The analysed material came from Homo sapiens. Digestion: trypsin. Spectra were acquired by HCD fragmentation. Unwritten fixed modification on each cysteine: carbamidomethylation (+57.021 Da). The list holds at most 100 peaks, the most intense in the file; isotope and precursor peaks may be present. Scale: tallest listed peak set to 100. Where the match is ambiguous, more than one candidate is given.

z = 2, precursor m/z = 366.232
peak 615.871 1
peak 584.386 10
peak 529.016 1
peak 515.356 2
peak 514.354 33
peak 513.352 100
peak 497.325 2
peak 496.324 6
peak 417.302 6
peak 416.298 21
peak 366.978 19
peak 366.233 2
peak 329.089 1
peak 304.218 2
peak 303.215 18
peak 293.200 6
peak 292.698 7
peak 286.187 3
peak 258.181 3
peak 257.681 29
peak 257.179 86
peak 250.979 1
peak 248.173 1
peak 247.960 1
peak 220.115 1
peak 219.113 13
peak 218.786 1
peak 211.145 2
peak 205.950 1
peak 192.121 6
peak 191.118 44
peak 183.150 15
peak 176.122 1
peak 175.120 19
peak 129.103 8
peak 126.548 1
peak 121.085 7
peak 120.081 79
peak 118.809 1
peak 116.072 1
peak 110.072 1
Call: FAPIKR [near certain]
Chemical formula: C35H58N10O7 | Monoisotopic mass: 730.4490 Da | Cleavages seen: 5 of 5 | Protein: Tryptophan--tRNA ligase, mitochondrial (WARS2, Q9UGM6) | Neutral mass: 730.449 Da
Ion assignments: 120.081 [Imm-F], 121.085 [Imm-F iso1], 175.120 [y1], 176.122 [y1 iso1], 183.150 [internal-PI-28], 191.118 [a2], 192.121 [a2 iso1], 211.145 [internal-PI], 219.113 [b2], 220.115 [b2 iso1], 257.179 [y4^2], 257.681 [y4^2 iso1], 258.181 [y4^2 iso2], 286.187 [y2-17], 292.698 [y5^2], 293.200 [y5^2 iso1], 303.215 [y2], 304.218 [y2 iso1], 366.233 [precursor^2], 416.298 [y3], 417.302 [y3 iso1], 496.324 [y4-17], 497.325 [y4-17 iso1], 513.352 [y4], 514.354 [y4 iso1], 515.356 [y4 iso2], 584.386 [y5]